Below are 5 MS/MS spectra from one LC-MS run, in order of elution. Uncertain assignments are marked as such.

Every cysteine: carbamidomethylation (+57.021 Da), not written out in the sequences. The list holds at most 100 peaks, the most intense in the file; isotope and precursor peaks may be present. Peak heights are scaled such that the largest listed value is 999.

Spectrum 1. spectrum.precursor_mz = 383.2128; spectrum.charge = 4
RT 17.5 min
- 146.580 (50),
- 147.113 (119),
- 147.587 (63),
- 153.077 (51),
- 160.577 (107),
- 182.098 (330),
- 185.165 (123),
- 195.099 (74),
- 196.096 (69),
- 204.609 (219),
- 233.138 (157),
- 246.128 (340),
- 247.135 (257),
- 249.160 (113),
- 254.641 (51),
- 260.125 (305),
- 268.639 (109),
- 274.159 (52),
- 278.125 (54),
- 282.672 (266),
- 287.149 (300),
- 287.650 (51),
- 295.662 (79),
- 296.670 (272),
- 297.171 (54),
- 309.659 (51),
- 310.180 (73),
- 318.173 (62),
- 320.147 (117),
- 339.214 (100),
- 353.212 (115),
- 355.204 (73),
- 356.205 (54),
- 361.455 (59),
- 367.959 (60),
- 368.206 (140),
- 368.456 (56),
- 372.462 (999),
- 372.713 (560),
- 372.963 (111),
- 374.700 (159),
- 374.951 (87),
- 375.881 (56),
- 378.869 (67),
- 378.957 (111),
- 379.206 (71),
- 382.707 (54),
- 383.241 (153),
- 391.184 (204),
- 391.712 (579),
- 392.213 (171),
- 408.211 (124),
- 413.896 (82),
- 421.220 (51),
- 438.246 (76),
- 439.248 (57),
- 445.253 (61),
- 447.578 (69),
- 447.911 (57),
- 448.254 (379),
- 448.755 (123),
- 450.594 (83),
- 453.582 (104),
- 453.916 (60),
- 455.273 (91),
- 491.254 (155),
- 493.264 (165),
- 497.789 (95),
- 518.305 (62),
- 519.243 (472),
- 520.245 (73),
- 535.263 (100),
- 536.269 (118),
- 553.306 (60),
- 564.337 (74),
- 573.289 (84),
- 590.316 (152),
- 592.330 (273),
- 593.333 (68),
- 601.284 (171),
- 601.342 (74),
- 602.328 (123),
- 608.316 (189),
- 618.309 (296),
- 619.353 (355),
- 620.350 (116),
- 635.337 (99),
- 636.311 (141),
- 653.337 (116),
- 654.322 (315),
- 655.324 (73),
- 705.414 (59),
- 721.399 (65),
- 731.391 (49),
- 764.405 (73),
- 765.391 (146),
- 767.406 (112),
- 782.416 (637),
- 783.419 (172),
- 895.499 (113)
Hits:
- [Carbamyl]-HRAQVIYTRNTK [probable]
Interpreted peaks:
147.11,y1
153.08,a1
160.58,b2-NH3++
196.10,b3-NH3++
204.61,b3++
260.13,b4-NH3++
268.64,b4++
309.66,b5-NH3++
310.18,y5++
318.17,b5++
320.15,b2-NH3
356.21,internal-RAQ
378.96,p-NH3++++
379.21,p-NH3++++ isotope
391.18,b3-NH3
391.71,y6++
392.21,y6++ isotope
408.21,b3
421.22,internal-YTR
448.25,y7++
448.76,y7++ isotope
450.59,y11+++
455.27,internal-RAQV
497.79,y8++
518.31,y4
519.24,b4-NH3
520.25,b4-NH3 isotope
535.26,internal-YTRN
536.27,b4
553.31,y9-NH3++
601.34,y5-H2O
602.33,y5-NH3
618.31,b5-NH3
619.35,y5
620.35,y5 isotope
635.34,b5
731.39,b6-NH3
764.41,y6-H2O
765.39,y6-NH3
782.42,y6
783.42,y6 isotope
895.50,y7

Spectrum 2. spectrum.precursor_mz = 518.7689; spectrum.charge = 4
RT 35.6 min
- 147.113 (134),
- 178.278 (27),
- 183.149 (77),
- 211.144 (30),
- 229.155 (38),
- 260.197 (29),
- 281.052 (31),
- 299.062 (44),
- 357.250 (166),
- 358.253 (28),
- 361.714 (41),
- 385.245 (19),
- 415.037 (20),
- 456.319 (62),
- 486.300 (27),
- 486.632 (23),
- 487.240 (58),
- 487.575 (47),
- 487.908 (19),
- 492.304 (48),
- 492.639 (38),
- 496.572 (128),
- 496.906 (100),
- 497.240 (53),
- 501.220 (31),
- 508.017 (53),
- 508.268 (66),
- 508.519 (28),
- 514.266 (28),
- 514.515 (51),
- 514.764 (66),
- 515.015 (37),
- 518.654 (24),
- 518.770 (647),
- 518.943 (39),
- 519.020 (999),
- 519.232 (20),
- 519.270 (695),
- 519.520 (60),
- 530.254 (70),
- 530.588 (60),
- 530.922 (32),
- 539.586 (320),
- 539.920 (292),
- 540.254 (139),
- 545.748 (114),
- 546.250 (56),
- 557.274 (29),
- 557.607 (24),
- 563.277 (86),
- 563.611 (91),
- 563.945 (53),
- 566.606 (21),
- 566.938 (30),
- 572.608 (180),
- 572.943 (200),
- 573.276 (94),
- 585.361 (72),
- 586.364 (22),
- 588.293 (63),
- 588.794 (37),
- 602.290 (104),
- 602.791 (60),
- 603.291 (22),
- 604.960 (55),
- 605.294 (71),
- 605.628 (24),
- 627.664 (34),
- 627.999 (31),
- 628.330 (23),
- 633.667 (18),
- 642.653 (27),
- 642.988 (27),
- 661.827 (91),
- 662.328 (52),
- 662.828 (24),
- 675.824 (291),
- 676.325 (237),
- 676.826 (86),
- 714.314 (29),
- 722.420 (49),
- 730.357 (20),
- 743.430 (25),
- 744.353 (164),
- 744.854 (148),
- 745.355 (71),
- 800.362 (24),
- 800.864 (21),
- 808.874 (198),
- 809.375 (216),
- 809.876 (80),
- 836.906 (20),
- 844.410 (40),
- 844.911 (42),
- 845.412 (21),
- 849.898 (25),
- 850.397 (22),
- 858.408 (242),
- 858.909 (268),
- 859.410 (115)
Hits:
- [Carbamyl]-MTMRERNQIFHEVPLK [favoured]
Interpreted peaks:
147.11,y1
183.15,internal-PL-CO
211.14,internal-PL
260.20,y2
357.25,y3
358.25,y3 isotope
361.71,y6++
456.32,y4
496.57,b11+++
496.91,b11+++ isotope
497.24,b11+++ 2nd isotope
514.27,p-H2O++++
514.52,p-NH3++++
514.76,p-NH3++++ isotope
515.02,p-NH3++++ 2nd isotope
518.77,p++++
519.02,p++++ isotope
519.27,p++++ 2nd isotope
519.52,p++++ 3rd isotope
539.59,b12+++
539.92,b12+++ isotope
540.25,b12+++ 2nd isotope
545.75,b8++
546.25,b8++ isotope
572.61,b13+++
572.94,b13+++ isotope
573.28,b13+++ 2nd isotope
585.36,y5
586.36,y5 isotope
602.29,b9++
602.79,b9++ isotope
603.29,b9++ 2nd isotope
604.96,b14+++
605.29,b14+++ isotope
605.63,b14+++ 2nd isotope
642.65,b15+++
642.99,b15+++ isotope
675.82,b10++
676.33,b10++ isotope
676.83,b10++ 2nd isotope
722.42,y6
744.35,b11++
744.85,b11++ isotope
745.36,b11++ 2nd isotope
800.36,b12-NH3++
800.86,b12-NH3++ isotope
808.87,b12++
809.38,b12++ isotope
809.88,b12++ 2nd isotope
849.90,b13-NH3++
850.40,b13-NH3++ isotope
858.41,b13++
858.91,b13++ isotope
859.41,b13++ 2nd isotope

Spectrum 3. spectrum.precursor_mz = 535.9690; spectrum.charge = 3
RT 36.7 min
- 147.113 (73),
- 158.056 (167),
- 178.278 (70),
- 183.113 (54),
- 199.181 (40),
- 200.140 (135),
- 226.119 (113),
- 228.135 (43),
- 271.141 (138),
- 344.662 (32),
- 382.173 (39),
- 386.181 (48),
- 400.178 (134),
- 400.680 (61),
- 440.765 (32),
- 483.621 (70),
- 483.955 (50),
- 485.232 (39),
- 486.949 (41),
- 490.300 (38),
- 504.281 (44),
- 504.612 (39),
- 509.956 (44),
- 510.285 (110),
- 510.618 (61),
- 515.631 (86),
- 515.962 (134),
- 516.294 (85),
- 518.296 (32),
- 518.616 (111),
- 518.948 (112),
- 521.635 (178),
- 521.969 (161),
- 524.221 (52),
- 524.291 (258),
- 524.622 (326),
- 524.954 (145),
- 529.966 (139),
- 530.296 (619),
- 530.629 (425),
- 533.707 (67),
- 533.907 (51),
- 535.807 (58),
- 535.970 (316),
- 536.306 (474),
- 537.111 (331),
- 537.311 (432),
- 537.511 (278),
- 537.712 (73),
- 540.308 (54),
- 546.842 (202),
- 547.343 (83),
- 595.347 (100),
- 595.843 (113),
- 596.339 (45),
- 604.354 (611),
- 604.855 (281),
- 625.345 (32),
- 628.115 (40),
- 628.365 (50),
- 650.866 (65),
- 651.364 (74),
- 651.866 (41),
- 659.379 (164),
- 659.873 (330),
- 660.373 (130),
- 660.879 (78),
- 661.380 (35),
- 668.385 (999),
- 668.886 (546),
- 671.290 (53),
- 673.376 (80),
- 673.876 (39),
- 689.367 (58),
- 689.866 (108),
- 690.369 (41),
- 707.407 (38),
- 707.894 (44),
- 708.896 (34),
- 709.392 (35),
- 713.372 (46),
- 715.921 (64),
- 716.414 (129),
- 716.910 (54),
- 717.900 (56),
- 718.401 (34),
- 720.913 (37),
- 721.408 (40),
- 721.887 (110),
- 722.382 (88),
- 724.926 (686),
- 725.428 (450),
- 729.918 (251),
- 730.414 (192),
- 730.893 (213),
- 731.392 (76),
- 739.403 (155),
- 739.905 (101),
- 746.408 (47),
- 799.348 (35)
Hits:
- [Carbamyl]-NLQDLVRGIRNHK [favoured]
Interpreted peaks:
147.11,y1
158.06,b1
271.14,b2
382.17,b3-NH3
440.77,y7++
483.62,y12+++
483.96,y12+++ isotope
490.30,y8++
529.97,p-H2O+++
530.30,p-NH3+++
530.63,p-NH3+++ isotope
535.97,p+++
536.31,y4-H2O
546.84,y9++
547.34,y9++ isotope
595.35,y10-H2O++
595.84,b10-H2O++
596.34,b10-H2O++ isotope
604.35,y10++
604.86,y10++ isotope
659.38,y11-H2O++
659.87,y11-NH3++
660.37,y11-NH3++ isotope
660.88,y11-NH3++ 2nd isotope
661.38,y11-NH3++ 3rd isotope
668.39,y11++
668.89,y11++ isotope
715.92,y12-H2O++
716.41,y12-NH3++
716.91,y12-NH3++ isotope
721.89,b12-NH3++
722.38,b12-NH3++ isotope
724.93,y12++
725.43,y12++ isotope

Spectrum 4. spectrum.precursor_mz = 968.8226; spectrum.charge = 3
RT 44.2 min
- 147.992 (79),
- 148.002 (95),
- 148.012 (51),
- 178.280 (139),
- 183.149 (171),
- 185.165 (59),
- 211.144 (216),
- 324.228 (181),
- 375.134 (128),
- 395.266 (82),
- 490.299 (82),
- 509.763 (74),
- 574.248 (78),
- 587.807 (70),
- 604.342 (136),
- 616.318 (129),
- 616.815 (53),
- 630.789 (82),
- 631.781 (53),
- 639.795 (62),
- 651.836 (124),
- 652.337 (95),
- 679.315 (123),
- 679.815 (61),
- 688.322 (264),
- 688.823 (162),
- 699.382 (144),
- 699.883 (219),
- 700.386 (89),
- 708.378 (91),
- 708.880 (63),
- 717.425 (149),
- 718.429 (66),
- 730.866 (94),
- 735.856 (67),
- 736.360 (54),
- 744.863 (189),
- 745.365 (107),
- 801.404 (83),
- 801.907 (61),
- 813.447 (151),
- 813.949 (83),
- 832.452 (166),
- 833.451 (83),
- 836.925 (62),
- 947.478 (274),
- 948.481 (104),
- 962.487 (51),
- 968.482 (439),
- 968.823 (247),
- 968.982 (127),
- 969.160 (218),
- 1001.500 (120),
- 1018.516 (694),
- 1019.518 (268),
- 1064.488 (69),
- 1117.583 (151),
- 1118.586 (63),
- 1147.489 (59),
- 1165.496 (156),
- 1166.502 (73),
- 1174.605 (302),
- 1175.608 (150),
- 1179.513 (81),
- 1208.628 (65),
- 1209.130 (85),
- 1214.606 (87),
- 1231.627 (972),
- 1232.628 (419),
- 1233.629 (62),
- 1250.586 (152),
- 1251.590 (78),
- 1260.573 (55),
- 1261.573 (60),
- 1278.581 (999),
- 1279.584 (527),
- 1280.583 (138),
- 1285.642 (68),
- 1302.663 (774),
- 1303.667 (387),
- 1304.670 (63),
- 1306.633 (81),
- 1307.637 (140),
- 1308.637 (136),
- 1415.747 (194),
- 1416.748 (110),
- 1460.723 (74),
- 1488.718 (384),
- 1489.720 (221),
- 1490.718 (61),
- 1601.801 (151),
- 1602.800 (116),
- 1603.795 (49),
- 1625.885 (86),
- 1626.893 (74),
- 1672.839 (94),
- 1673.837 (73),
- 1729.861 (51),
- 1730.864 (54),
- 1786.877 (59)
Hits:
- VDCLSSERMSLPLLAGGVADDINTNKK at M+1 [secure]
Interpreted peaks:
183.15,internal-LP-CO
211.14,internal-LP
324.23,internal-LPL
375.13,b3
395.27,internal-PLLA
490.30,y4
509.76,y9++
574.25,b10-H2O++
587.81,y11++
604.34,y5
616.32,y12++
616.82,y12++ isotope
630.79,b11-H2O++
639.80,b11++
651.84,y13++
652.34,y13++ isotope
679.32,b12-H2O++
679.82,b12-H2O++ isotope
688.32,b12++
688.82,b12++ isotope
708.38,y14++
708.88,y14++ isotope
717.43,y6
718.43,y6 isotope
735.86,b13-H2O++
736.36,b13-H2O++ isotope
744.86,b13++
745.37,b13++ isotope
801.40,b14++
801.91,b14++ isotope
813.45,y16++
813.95,y16++ isotope
832.45,y7
833.45,y7 isotope
836.93,b15++
947.48,y8
948.48,y8 isotope
962.49,p-H2O+++
1018.52,y9
1019.52,y9 isotope
1117.58,y10
1118.59,y10 isotope
1147.49,b10-H2O
1165.50,b10
1166.50,b10 isotope
1174.61,y11
1175.61,y11 isotope
1208.63,y23++
1209.13,y23++ isotope
1214.61,y12-NH3
1231.63,y12
1232.63,y12 isotope
1233.63,y12 2nd isotope
1250.59,a11
1251.59,a11 isotope
1260.57,b11-H2O
1261.57,b11-H2O isotope
1278.58,b11
1279.58,b11 isotope
1280.58,b11 2nd isotope
1285.64,y13-NH3
1302.66,y13
1303.67,y13 isotope
1304.67,y13 2nd isotope
1415.75,y14
1416.75,y14 isotope
1460.72,a13
1488.72,b13
1489.72,b13 isotope
1490.72,b13 2nd isotope
1601.80,b14
1602.80,b14 isotope
1603.80,b14 2nd isotope
1625.89,y16
1626.89,y16 isotope
1672.84,b15
1673.84,b15 isotope
1729.86,b16
1730.86,b16 isotope
1786.88,b17

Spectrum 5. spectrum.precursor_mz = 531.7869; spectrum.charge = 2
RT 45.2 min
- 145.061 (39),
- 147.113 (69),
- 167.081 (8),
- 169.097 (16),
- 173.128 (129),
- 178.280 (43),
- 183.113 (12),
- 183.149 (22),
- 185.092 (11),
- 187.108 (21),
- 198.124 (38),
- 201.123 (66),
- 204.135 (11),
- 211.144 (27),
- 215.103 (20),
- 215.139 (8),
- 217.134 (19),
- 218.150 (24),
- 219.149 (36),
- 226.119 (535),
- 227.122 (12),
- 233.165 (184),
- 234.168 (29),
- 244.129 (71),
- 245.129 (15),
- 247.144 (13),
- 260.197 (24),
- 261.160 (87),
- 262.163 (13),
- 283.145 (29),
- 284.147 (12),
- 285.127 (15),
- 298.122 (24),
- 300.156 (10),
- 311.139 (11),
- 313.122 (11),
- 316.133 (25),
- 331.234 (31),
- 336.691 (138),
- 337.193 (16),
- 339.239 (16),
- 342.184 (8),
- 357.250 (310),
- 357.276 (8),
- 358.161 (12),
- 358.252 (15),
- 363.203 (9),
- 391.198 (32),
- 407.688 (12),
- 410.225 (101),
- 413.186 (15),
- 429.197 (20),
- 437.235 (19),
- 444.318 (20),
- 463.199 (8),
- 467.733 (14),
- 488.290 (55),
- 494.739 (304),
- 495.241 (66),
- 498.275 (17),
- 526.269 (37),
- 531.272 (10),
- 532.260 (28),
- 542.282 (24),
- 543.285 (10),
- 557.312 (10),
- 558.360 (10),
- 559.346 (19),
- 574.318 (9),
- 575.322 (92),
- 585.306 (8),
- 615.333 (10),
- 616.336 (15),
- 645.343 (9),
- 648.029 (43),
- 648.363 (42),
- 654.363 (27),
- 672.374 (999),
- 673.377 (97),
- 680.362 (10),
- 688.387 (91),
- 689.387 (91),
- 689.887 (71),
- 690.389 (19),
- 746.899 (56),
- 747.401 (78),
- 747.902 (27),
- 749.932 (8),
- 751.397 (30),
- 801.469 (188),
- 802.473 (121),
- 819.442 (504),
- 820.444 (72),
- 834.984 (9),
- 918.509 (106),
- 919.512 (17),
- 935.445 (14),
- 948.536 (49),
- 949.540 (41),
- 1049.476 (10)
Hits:
- [Carbamyl]-TVFPSMPIK [probable]
Interpreted peaks:
145.06,b1
147.11,y1
167.08,internal-PS-H2O
183.15,internal-PI-CO
185.09,internal-PS
211.14,internal-PI
217.13,internal-FP-CO
219.15,internal-VF-CO
226.12,b2-H2O
227.12,b2-H2O isotope
244.13,b2
245.13,internal-FP
247.14,internal-VF
260.20,y2
298.12,internal-PSM-H2O
316.13,internal-PSM
336.69,y6++
337.19,y6++ isotope
339.24,y3-H2O
342.18,internal-MPI
357.25,y3
358.25,y3 isotope
363.20,a3
391.20,b3
410.23,y7++
413.19,internal-PSMP
463.20,internal-FPSM
488.29,y4
526.27,internal-PSMPI
557.31,y5-H2O
575.32,y5
654.36,y6-H2O
672.37,y6
673.38,y6 isotope
819.44,y7
820.44,y7 isotope
918.51,y8
919.51,y8 isotope

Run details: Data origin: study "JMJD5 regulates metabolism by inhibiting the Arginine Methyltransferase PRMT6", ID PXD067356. The study's record names Homo sapiens and Mus musculus. Recorded for this sample: genotype: JMJD5 catalytically dead mutant. Digestion: trypsin. For these measurements the instrument was Orbitrap Fusion Lumos and fragmentation was done by HCD.